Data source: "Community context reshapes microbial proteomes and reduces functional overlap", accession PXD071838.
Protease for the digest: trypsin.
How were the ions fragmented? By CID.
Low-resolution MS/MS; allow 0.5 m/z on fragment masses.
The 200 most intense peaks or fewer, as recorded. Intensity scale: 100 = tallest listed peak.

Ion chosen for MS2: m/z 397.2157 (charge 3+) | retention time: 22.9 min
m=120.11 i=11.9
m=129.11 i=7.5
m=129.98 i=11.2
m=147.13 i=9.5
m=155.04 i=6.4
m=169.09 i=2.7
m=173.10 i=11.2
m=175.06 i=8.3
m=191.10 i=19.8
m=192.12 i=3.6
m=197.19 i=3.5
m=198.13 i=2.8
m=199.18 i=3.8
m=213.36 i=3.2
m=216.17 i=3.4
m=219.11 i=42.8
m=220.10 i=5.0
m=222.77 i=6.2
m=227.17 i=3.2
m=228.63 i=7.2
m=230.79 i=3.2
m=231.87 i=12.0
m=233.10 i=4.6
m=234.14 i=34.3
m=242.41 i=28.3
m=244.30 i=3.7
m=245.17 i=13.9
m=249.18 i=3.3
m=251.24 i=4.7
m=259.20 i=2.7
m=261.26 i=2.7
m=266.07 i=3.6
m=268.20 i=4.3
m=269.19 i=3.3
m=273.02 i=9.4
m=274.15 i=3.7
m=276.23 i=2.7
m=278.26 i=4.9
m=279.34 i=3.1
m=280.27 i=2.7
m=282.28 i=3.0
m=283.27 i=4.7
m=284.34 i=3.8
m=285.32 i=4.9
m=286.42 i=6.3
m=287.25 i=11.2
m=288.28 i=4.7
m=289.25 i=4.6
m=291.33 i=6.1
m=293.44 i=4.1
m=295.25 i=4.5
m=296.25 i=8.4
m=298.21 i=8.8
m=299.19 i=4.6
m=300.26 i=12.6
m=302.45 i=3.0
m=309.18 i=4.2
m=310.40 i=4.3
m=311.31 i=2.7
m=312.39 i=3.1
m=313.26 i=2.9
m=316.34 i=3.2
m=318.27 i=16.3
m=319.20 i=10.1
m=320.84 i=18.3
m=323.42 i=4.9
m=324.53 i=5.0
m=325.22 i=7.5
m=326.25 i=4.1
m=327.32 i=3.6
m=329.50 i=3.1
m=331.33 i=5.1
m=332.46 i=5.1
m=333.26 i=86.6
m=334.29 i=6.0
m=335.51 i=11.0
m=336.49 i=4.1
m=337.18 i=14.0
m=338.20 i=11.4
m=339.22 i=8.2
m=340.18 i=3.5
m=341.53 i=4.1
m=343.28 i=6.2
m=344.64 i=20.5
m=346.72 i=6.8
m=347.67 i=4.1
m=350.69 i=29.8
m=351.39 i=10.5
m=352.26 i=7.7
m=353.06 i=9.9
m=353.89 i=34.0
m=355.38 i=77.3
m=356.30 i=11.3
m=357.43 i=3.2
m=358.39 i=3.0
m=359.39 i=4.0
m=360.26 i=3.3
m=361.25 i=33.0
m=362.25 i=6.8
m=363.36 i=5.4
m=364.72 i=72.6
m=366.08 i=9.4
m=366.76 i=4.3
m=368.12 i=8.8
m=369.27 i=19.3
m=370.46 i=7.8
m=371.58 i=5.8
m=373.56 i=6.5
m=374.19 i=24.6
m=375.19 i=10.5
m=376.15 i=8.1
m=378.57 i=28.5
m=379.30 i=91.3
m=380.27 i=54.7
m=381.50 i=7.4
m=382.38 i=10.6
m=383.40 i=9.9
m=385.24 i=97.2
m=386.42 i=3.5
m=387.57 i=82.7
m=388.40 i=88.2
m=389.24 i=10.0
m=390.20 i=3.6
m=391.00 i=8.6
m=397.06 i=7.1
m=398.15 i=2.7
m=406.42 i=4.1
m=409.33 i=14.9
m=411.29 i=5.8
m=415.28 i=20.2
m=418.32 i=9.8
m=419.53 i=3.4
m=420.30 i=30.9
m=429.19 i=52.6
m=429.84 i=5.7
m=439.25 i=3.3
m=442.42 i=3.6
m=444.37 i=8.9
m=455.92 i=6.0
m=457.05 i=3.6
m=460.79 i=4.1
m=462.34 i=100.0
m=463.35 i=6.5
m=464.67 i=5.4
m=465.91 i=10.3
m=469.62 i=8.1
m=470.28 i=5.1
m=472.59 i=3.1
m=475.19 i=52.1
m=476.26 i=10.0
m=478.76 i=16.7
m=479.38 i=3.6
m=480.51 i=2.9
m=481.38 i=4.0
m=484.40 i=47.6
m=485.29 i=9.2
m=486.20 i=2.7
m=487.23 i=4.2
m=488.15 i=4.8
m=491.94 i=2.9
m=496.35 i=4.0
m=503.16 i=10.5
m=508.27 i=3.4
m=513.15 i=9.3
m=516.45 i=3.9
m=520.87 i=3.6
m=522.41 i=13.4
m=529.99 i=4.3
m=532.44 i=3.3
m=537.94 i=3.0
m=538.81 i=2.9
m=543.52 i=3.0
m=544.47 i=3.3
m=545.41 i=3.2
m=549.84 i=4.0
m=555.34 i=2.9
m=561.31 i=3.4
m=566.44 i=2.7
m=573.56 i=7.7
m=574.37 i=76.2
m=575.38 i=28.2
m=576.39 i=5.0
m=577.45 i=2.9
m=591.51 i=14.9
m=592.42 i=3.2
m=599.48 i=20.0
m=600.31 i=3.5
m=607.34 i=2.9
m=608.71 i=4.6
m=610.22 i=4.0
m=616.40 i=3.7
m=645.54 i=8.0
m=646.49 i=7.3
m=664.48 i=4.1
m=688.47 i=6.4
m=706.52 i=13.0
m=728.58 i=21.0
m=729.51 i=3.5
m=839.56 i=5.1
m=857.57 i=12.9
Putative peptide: KIIEDEEVSK, near certain, 99%
Modified residues: none
Elemental formula: C51H88N12O20
Theoretical neutral mass: 1188.6238 Da
Bonds covered: 8 of 9
Measured neutral mass: 1188.625 Da
Labelled peaks: 462.34 -> y4, 333.26 -> y3, 355.38 -> b3, 364.72 -> b6²⁺, 429.19 -> b7²⁺, 475.19 -> y8²⁺, 484.40 -> b4, 234.14 -> y2, 353.89 -> y6²⁺, 420.30 -> b7-H2O²⁺, 599.48 -> b5, 478.76 -> b8²⁺, 522.41 -> b9²⁺ or y9-H2O²⁺, 857.57 -> b7, 300.26 -> b5²⁺, 231.87 -> y4²⁺, 356.30 -> b3 M+1, 418.32 -> y7²⁺, 147.13 -> y1, 485.29 -> b4 M+1, 444.37 -> y4-H2O, 296.25 -> y5²⁺, 463.35 -> y4 M+1, 600.31 -> b5 M+1